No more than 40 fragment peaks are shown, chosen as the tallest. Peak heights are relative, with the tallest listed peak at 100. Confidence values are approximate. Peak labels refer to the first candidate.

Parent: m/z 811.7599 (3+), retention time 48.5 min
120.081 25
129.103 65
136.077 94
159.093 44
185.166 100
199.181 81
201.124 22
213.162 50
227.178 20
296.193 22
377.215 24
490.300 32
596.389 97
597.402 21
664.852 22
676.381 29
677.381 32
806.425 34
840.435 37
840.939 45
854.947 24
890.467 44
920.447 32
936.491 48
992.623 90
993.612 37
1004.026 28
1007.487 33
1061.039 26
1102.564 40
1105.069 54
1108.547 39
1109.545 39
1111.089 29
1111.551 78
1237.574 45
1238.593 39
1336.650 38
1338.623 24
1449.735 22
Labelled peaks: y3 +TTR = 377.215, y4 +I = 490.300, y5 +W = 676.381, y7 +DE = 920.447, y8 +S = 1007.487, y9 +T = 1108.547, y10 +E = 1237.574, y11 +V = 1336.650, y12 +I = 1449.735, b2 +VL = 213.162, y19-NH3²⁺ = 1102.564, b3-H2O = 296.193, b15-NH3²⁺ = 806.425, a2 = 185.166, imm(W) = 159.093, y9 13C = 1109.545
Assignment: VLTNADLEKIVETSDEWITTR (confidence 99%)
Molecular formula: C106H173N27O38 | Calculated mass: 2432.2435 Da | Error: +5.9 ppm | Matched intensity: 37% | Cleavages seen: 10 of 20 | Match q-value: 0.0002 | Precursor neutral mass: 2432.258 Da

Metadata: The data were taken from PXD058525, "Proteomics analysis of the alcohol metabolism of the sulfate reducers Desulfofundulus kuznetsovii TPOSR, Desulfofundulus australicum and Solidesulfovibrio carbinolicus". Sample details: material: cells; genotype: wild type; treatment: electron donor: methanol; dose: 20 mM; medium: sulfate basal medium with cobalt and vitamin B12; time: mid-exponential phase. The digest was prepared with trypsin. Fragment spectra were generated by HCD and measured on Orbitrap Exploris 480.